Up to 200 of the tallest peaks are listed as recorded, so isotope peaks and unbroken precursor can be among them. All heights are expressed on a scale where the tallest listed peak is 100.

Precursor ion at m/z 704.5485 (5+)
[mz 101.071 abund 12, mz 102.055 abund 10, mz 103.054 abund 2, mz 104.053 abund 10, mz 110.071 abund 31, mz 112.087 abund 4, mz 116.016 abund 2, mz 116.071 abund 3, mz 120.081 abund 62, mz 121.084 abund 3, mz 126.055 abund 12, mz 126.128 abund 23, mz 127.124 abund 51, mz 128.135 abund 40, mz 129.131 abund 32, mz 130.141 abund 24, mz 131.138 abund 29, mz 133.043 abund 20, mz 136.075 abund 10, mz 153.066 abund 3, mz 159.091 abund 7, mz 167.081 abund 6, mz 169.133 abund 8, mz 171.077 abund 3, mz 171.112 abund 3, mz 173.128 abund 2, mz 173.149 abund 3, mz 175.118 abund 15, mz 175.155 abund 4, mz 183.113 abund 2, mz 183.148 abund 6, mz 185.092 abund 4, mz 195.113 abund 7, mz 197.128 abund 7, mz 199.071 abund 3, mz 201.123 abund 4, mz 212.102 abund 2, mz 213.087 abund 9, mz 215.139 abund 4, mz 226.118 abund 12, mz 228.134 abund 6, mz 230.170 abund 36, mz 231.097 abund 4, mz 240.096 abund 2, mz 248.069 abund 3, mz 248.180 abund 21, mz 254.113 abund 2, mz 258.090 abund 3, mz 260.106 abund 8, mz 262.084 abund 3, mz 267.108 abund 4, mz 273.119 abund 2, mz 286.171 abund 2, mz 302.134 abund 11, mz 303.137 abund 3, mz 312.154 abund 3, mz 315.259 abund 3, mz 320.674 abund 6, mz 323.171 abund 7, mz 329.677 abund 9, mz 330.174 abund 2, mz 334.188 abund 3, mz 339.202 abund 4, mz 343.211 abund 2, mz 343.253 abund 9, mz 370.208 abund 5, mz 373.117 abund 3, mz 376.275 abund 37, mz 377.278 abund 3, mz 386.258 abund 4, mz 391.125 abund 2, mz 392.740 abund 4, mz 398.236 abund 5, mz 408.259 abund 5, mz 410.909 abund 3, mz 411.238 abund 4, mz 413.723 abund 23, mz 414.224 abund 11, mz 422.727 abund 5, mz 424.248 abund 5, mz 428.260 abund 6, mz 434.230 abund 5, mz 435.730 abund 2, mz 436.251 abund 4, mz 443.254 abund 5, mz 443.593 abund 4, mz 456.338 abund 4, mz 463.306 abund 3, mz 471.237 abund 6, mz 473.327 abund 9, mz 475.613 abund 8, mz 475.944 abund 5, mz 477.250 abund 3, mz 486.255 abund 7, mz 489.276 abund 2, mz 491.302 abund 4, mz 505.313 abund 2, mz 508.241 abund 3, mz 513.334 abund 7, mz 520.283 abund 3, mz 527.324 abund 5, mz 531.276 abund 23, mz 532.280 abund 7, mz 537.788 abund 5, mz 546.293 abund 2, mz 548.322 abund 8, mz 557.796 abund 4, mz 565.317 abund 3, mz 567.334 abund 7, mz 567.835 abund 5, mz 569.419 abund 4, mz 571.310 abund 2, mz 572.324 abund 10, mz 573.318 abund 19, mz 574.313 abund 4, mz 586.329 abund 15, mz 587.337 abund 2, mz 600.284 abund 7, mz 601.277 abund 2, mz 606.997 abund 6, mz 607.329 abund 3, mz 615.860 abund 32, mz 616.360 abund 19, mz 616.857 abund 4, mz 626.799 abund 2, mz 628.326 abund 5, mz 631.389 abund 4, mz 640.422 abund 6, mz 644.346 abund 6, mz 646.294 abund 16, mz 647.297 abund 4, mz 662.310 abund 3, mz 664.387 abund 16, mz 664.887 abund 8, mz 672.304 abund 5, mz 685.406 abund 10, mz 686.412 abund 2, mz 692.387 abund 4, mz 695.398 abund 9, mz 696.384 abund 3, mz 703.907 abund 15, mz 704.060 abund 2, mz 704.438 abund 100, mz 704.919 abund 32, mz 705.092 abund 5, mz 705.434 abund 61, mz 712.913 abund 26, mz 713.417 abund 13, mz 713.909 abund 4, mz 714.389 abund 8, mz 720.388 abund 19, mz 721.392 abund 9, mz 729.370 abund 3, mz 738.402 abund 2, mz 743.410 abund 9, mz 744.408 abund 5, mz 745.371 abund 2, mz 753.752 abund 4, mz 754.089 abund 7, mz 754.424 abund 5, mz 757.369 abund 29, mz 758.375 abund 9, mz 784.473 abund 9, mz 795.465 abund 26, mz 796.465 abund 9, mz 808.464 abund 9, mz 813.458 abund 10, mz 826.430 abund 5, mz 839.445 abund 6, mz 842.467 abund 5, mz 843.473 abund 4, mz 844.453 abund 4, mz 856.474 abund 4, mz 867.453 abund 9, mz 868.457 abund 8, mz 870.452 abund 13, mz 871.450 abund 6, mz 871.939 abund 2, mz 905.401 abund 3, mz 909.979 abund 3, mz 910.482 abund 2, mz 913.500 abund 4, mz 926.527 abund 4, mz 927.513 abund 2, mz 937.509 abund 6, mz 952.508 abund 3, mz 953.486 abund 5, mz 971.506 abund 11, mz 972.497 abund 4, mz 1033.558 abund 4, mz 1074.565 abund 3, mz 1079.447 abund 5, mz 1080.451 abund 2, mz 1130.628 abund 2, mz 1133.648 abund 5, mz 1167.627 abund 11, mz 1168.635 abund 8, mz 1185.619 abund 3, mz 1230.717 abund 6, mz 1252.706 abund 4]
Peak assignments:
376.275 → y1
513.334 → y2
795.465 → y5
398.236 → y5(2+)
567.334 → y8(2+)
1230.717 → y9
615.860 → y9(2+)
410.909 → y9(3+)
664.387 → y10(2+)
712.913 → y11(2+)
475.613 → y11(3+)
531.276 → b2
628.326 → b3
757.369 → b4
870.452 → b5
971.506 → b6
953.486 → b6-H2O
729.370 → a4
323.171 → int(PPQ)
339.202 → int(PQI)
373.117 → int(C[+57.0215]TE-H2O)
391.125 → int(C[+57.0215]TE)
436.251 → int(PPQI)
101.071 → imm(Q)
102.055 → imm(E)
104.053 → imm(M)
110.071 → imm(H)
133.043 → imm(C(cam))
159.091 → imm(W)
230.170 → intact tag
126.128 → reporter
127.124 → reporter
128.135 → reporter
129.131 → reporter
130.141 → reporter
131.138 → reporter
377.278 → y1 M+1
475.944 → y11(3+) M+1
532.280 → b2 M+1
567.835 → y8(2+) M+1
616.360 → y9(2+) M+1
616.857 → y9(2+) M+2
664.887 → y10(2+) M+1
713.417 → y11(2+) M+1
758.375 → b4 M+1
796.465 → y5 M+1
871.450 → b5 M+1
Ranking:
1. [+229.1629]-WDPELTC[+57.0215]TEVQMQSC[+57.0215]PPPPQIPNAHK[+229.1629] | fairly confident
PTMs: a TMT 6/10/11-plex tag on the N-terminus, carbamidomethylation on C7, carbamidomethylation on C15 and a TMT 6/10/11-plex tag on K26; Chemical formula: C148[13C]8H242N38[15N]2O46S3; Calculated monoisotopic mass: 3517.7198 Da; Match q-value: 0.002; Protein match: Sushi domain-containing protein (CFH, A0ABI7ZF47); Protein positions: 796-821; Neutral mass: 3517.706 Da; Stretches of unproven order: W1-D2, C7-C15, P19-I21, P22-A24

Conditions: Sample from Felis catus. Conditions of this sample: material: serum. Proteins were proteolysed with trypsin. The instrument in this experiment was Q Exactive.